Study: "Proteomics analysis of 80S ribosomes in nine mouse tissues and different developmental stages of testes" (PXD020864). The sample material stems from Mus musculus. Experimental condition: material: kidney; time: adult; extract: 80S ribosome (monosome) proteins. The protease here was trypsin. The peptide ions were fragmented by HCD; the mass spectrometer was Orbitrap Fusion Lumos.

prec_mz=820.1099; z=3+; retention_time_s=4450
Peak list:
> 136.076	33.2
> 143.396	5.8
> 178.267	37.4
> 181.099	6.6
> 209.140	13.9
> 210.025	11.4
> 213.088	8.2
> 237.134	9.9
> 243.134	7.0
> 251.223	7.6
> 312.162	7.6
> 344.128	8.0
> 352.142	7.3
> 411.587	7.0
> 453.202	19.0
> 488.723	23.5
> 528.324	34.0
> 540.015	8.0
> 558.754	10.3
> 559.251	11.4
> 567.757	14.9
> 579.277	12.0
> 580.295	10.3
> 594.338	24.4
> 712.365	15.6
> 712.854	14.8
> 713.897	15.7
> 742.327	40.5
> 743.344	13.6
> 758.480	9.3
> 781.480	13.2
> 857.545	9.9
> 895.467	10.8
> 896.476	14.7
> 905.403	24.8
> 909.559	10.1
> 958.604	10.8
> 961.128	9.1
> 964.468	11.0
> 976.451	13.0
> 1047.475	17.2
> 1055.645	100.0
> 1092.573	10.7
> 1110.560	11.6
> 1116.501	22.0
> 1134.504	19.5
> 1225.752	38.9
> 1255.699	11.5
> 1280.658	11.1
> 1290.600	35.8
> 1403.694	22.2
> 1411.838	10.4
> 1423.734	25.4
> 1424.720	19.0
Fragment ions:
758.48: y6
857.55: y7 +V
958.60: y8 +T
1055.65: y9 +P
528.32: y9²⁺
1225.75: y11 +GL
1411.84: y13 +SV
237.13: b2 +HV
579.28: b6
742.33: b7 +Y
905.40: b8 +Y
453.20: b8²⁺
976.45: b9 +A
488.72: b9²⁺
1047.48: b10 +A
1134.50: b11 +S
567.76: b11²⁺
1290.60: b13 +VG
1403.69: b14 +L
1092.57: b21²⁺
1116.50: b11-H2O
558.75: b11-H2O²⁺
209.14: a2
243.13: LE internal
136.08: Y immonium
559.25: b11-H2O²⁺+i
Call: HVGGPMYYAASVGLPTVLEKLQK, probability 99%
Mods: none
Chemical formula: C113H180N28O31S
Calculated mass: 2457.3090 Da
Error: -0.5 ppm
Intensity explained: 62%
Cleavages seen: 14 of 22
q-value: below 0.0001
Protein: Peroxisomal bifunctional enzyme (Ehhadh, Q9DBM2)
Protein positions: 654-676
Stretches of unproven order: H1-V2, G3-M6, L18-L21, Q22-K23